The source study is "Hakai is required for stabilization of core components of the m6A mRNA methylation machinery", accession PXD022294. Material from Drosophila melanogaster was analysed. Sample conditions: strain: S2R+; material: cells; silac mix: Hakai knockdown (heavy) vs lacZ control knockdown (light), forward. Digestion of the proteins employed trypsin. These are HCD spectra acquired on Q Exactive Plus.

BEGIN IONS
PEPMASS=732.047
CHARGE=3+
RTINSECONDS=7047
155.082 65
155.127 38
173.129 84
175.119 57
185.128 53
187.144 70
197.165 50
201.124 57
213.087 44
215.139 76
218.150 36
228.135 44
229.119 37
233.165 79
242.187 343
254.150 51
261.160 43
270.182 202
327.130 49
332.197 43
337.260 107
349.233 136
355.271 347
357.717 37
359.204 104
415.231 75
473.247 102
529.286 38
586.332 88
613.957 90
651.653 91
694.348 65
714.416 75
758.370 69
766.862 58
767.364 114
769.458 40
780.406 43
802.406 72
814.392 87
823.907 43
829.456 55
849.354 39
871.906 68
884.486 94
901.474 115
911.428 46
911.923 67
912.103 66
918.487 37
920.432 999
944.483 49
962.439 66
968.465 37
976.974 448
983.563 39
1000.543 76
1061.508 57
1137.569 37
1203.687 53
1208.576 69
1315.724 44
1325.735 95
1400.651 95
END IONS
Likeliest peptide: LKLPDNIC(+125.05)DLDDKLNPSR
Assignment confidence: 99%
Could also be: none close
Modified residues: N-ethylmaleimide on C8 | Calculated monoisotopic mass: 2193.1100 Da | Matched intensity: 62% | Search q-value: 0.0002 | Protein: Rho GTPase-activating protein 68F (RhoGAP68F, Q9VTU3) | Residues: 230-247 | Protein's organism: Drosophila melanogaster | Order not fixed by the main ion series: N6-I7, C8-D9, P16-S17
Assignments:
175.12 → y1
201.12 → int. DL-CO
213.09 → int. PD
218.15 → b4-NH3²⁺
228.14 → int. NI
229.12 → int. DL
242.19 → b2
327.13 → int. PDN
332.20 → b6-H2O²⁺
337.26 → b3-H2O
355.27 → b3
357.72 → y6²⁺
359.20 → y3
415.23 → y7²⁺
473.25 → y4
529.29 → y9²⁺
586.33 → y5
613.96 → y15³⁺
651.65 → y16³⁺
694.35 → y17³⁺
814.39 → y13²⁺
829.46 → y7
871.91 → y14²⁺
911.43 → y15-H2O²⁺
911.92 → y15-NH3²⁺
920.43 → y15²⁺
944.48 → y8
968.47 → y16-NH3²⁺
976.97 → y16²⁺
1137.57 → b9
1400.65 → y11